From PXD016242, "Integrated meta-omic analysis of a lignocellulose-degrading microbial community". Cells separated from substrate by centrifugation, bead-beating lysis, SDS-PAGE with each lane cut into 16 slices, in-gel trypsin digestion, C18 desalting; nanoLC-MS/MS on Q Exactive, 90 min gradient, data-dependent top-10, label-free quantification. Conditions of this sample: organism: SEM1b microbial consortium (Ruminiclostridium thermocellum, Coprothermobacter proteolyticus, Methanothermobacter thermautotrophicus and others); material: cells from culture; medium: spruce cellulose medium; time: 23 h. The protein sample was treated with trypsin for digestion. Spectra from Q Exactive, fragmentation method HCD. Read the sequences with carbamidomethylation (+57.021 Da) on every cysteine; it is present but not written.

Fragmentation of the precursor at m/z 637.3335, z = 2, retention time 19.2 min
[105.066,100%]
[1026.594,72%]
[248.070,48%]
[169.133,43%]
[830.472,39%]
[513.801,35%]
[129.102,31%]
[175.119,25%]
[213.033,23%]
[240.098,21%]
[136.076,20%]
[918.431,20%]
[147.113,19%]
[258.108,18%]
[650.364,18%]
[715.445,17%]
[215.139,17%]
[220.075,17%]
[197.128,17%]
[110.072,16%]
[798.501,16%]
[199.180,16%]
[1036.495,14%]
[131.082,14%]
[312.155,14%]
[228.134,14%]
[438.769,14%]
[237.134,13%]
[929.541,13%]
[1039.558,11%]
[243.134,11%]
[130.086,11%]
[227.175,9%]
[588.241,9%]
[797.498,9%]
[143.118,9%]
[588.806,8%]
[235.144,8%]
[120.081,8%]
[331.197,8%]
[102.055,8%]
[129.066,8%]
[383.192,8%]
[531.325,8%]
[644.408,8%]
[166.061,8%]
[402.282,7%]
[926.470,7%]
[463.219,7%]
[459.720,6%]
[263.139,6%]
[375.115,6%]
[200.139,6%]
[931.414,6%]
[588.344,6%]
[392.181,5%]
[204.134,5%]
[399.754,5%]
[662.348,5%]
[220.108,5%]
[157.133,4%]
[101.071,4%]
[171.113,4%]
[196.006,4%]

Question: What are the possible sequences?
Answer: SCPVDAIEVKR
Match probability: 99%
Close rivals: nothing close

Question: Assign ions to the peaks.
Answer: 175.119 y1, 402.282 y3, 531.325 y4, 644.408 y5, 715.445 y6, 830.472 y7, 929.541 y8, 1026.594 y9, 513.801 y9++, 248.070 b2, 220.075 a2, 312.155 int PVD, 383.192 int PVDA, 102.055 imm E

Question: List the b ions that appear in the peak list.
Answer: b2.

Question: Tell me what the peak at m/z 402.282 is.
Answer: m/z 402.282 is due to y3, that is, the last 3 residues (VKR), charge 1+.

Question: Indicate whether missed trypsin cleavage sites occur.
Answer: 1, namely after K10.